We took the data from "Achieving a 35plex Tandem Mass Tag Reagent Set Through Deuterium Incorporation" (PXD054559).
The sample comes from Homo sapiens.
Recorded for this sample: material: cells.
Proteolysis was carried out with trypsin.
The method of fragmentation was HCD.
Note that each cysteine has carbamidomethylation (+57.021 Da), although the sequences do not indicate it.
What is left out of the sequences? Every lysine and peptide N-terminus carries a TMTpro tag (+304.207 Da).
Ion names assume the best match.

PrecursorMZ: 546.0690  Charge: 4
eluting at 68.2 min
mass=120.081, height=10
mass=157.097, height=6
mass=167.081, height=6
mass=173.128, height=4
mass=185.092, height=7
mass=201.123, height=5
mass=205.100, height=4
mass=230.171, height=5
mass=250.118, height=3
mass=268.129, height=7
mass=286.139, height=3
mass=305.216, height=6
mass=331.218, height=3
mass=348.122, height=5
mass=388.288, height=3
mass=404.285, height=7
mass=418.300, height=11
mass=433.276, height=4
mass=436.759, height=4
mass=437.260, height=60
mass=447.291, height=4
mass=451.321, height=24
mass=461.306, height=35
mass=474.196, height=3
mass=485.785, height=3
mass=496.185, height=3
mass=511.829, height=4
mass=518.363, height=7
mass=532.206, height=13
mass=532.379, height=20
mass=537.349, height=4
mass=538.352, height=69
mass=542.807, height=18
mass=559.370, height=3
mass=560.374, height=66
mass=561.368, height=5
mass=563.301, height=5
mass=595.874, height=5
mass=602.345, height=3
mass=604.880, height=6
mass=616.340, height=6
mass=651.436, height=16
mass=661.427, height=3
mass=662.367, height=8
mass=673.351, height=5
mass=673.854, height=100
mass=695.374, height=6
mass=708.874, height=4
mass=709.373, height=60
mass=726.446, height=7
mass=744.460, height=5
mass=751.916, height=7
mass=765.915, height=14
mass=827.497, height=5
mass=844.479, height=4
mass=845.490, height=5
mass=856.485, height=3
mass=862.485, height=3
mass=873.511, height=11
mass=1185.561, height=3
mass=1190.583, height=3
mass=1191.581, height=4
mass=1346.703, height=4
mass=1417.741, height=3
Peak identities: {"451.32": "y1", "538.35": "y2", "651.44": "y3", "661.43": "b3", "331.22": "b3^2+", "873.51": "b5", "437.26": "b5^2+", "485.79": "b6^2+", "542.81": "b7^2+", "616.34": "b8^2+", "1346.70": "b9", "673.85": "b9^2+", "1417.74": "b10", "709.37": "b10^2+", "765.92": "b11^2+", "751.92": "y11-H2O^2+", "856.49": "b5-NH3", "173.13": "internal-IS-CO", "201.12": "internal-IS", "474.20": "internal-DPNF", "120.08": "immonium F", "305.22": "cleaved tag"}
Best candidate: SLRPDPNFDALISK
Confidence in the match: 99%
Next best: none close
Mods: only the fixed ones | Molecular formula: C86[13C]14H163N21[15N]4O28 | Monoisotopic mass: 2180.2450 Da | Observed mass: 2180.247 Da